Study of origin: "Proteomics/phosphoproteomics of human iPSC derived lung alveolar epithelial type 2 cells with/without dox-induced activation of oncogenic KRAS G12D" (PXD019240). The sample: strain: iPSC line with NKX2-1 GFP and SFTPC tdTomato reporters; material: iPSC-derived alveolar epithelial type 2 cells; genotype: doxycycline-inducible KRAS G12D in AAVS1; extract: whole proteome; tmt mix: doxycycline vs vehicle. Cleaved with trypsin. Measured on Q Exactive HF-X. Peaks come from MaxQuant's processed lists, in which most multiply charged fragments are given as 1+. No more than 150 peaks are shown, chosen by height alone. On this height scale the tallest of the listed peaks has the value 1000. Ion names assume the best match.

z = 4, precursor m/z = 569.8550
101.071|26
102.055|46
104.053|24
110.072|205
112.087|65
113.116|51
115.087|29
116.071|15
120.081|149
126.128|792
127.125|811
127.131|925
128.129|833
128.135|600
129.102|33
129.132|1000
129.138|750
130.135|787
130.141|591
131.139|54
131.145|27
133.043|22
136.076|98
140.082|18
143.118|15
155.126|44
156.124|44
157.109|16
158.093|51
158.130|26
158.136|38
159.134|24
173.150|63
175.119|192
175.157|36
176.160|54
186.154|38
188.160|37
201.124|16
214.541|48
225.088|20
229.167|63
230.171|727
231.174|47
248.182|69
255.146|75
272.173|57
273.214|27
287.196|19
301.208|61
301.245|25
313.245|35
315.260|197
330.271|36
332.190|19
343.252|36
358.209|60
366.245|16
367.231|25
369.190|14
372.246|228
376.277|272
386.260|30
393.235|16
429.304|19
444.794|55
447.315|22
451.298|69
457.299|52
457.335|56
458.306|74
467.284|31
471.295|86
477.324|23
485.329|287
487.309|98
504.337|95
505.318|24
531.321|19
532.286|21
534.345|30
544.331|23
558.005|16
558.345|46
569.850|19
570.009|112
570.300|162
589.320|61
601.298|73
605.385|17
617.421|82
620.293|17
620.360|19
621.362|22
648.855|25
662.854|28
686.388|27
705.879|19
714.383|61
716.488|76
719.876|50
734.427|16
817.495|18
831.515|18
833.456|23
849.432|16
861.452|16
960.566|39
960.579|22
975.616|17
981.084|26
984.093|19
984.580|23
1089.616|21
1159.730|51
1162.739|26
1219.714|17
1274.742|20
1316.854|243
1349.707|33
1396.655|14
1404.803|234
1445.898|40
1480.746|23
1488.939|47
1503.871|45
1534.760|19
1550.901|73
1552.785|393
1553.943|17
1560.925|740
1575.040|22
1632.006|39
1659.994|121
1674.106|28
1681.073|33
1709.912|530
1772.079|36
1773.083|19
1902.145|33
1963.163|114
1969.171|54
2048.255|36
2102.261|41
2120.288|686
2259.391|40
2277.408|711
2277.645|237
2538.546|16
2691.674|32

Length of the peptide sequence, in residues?
Its length is 12 residues.

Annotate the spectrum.
y1 +K(+229.16) 376.277 | y2 +Q 504.337 | y3 +L 617.421 | y4 +V 716.488 | y5 +D 831.515 | y6 +E 960.566 | b3²⁺ +(+229.16)-GK(+229.16)S 366.245 | b6 +LK(+229.16)D 1316.854 | b7 +E 1445.898 | b8 +D 1560.925 | b9 +V 1659.994 | y2-NH3 487.309 | a9 1632.006 | imm. Q 101.071 | imm. E 102.055 | intact tag 230.171 | reporter 126.128 | reporter 127.125 | reporter 127.131 | reporter 128.129 | reporter 128.135 | reporter 129.132 | reporter 129.138 | reporter 130.135 | reporter 130.141 | reporter 131.139 | reporter 131.145 | intact tag iso1 231.174

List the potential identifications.
(+229.16)-GK(+229.16)SLK(+229.16)DEDVLQK(+229.16) (confidence 0.99)

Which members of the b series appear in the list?
b3, b6, b7, b8 and b9.

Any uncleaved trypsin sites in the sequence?
Cleavage did not occur after K2 and K5; the total is 2.

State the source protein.
Very-long-chain enoyl-CoA reductase (TECR, Q9NZ01), residues 56 to 67.

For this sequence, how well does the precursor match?
Using the theoretical m/z of 569.8553, one obtains an error of -0.6 ppm.